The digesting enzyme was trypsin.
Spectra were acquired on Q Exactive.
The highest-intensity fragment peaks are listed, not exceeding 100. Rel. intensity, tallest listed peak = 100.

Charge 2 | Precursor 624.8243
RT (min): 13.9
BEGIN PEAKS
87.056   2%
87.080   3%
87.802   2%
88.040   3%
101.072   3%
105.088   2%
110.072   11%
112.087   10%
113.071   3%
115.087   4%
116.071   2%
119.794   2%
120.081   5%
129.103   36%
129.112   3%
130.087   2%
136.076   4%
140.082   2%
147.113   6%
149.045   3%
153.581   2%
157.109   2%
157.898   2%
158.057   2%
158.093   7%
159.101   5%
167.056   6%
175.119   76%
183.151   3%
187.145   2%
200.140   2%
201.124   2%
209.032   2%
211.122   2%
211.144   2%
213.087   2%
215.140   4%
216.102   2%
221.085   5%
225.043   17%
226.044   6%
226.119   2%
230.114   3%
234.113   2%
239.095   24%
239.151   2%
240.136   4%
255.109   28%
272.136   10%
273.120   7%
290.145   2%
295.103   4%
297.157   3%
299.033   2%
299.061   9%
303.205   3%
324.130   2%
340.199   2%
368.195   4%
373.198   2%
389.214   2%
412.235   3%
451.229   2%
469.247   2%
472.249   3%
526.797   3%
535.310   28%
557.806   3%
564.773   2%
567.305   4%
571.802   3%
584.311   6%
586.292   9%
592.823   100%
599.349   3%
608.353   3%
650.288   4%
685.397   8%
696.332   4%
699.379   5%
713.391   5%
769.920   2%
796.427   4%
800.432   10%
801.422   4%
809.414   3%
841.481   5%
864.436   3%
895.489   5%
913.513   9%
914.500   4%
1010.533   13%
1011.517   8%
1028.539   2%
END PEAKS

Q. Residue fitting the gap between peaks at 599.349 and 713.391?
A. Gap 114.042: asparagine (N), residue mass 114.043.

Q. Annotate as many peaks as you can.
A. immonium N (87.056); a1+ (88.040); immonium R-NH3 (112.087); immonium R (129.112); y1-H2O+ (157.109); y1-NH3+ (158.093); y1+ (175.119); b2-NH3+ (255.109); b2+ (272.136); y2-NH3+ (273.120); y2+ (290.145); b3-NH3+ (368.195); y3+ (389.214); b4-NH3+ (469.247); y4-CH4SO+ (472.249); y9-CH4SO++ (535.310); y9++ (567.305); y5-CH4SO+ (586.292); precursor-CH4SO++ (592.823); b5+ (599.349); y5+ (650.288); a6+ (685.397); y6-CH4SO+ (699.379); b6+ (713.391); b7-CH4SO+ (796.427); y7+ (864.436); y8-CH4SO+ (913.513)

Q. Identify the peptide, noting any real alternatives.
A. DRLTINM[+15.9949]VDR (99%)

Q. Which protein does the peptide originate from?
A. OmpA-like domain-containing protein (NITMOv2_2507, A0A0K2GD97), residues 380 to 389 (shared; other genes: 1).